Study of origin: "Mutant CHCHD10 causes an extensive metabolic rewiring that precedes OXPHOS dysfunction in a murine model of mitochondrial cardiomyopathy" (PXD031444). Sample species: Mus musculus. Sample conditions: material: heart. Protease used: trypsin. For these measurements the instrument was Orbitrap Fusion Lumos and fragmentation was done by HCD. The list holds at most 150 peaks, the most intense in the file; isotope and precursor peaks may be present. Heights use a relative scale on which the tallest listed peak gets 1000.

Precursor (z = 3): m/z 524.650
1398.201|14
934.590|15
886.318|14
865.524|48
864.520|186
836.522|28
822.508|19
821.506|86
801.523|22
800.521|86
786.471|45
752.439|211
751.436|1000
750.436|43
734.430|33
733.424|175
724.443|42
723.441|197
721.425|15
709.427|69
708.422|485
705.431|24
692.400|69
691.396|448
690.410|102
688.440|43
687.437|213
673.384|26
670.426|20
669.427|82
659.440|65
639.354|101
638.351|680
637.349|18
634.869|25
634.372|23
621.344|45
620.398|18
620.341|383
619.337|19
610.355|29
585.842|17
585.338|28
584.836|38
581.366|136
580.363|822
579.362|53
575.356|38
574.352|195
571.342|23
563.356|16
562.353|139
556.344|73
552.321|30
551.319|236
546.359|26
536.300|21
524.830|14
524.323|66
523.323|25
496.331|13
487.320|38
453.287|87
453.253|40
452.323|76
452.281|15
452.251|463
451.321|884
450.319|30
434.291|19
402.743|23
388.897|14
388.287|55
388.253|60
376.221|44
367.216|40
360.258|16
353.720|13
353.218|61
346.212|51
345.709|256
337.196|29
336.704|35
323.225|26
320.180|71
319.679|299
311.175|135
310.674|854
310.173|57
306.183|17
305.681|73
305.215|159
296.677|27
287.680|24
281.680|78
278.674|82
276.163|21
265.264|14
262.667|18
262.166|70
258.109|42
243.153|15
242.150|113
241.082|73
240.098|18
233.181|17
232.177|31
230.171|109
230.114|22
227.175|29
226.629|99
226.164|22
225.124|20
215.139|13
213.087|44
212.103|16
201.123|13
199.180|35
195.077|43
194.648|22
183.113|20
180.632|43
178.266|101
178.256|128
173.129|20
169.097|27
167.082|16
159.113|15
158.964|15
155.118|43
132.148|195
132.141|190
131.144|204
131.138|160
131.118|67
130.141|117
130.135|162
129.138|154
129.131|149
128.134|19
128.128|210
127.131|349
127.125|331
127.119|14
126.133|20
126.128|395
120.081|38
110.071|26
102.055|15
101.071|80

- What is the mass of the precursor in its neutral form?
  1570.928 Da [(m/z − 1.00728) × 3].

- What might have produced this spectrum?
  - (tmtpro)-M(ox)VSLLQEK(tmtpro), 99%

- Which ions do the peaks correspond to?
  m/z 451.321: y1
m/z 226.164: y1²⁺
m/z 580.363: y2
m/z 708.422: y3
m/z 821.506: y4
m/z 934.590: y5
m/z 452.251: b1
m/z 551.319: b2
m/z 638.351: b3
m/z 751.436: b4
m/z 864.520: b5
m/z 434.291: y1-NH3
m/z 562.353: y2-H2O
m/z 281.680: y2-H2O²⁺
m/z 690.410: y3-H2O
m/z 691.396: y3-NH3
m/z 345.709: y3-H2O²⁺
m/z 402.743: y4-NH3²⁺
m/z 487.320: b2-CH4SO
m/z 574.352: b3-CH4SO
m/z 620.341: b3-H2O
m/z 687.437: b4-CH4SO
m/z 733.424: b4-H2O
m/z 800.521: b5-CH4SO
m/z 610.355: a3
m/z 723.441: a4
m/z 836.522: a5
m/z 786.471: p²⁺
m/z 173.129: internal-SL-CO
m/z 183.113: internal-SL-H2O
m/z 199.180: internal-LL-CO
m/z 201.123: internal-SL
m/z 227.175: internal-LL
m/z 230.114: internal-QE-CO
m/z 240.098: internal-QE-H2O
m/z 242.150: internal-LQ
m/z 258.109: internal-QE
m/z 101.071: immonium Q
m/z 102.055: immonium E
m/z 305.215: whole tag
m/z 126.128: reporter
m/z 126.133: reporter
m/z 127.119: reporter
m/z 127.125: reporter
m/z 127.131: reporter
m/z 128.128: reporter
m/z 128.134: reporter
m/z 129.131: reporter
m/z 129.138: reporter
m/z 130.135: reporter
m/z 130.141: reporter
m/z 131.138: reporter
m/z 131.144: reporter
m/z 132.141: reporter
m/z 132.148: reporter
m/z 243.153: internal-LQ+i
m/z 346.212: y3-H2O²⁺+i
m/z 452.323: y1+i
m/z 453.253: b1+i
m/z 552.321: b2+i
m/z 563.356: y2-H2O+i
m/z 575.356: b3-CH4SO+i
m/z 581.366: y2+i
m/z 621.344: b3-H2O+i
m/z 639.354: b3+i
m/z 688.440: b4-CH4SO+i
m/z 692.400: y3-NH3+i
m/z 709.427: y3+i
m/z 724.443: a4+i
m/z 734.430: b4-H2O+i
m/z 752.439: b4+i
m/z 801.523: b5-CH4SO+i
m/z 822.508: y4+i
m/z 865.524: b5+i

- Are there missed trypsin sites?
  None were missed.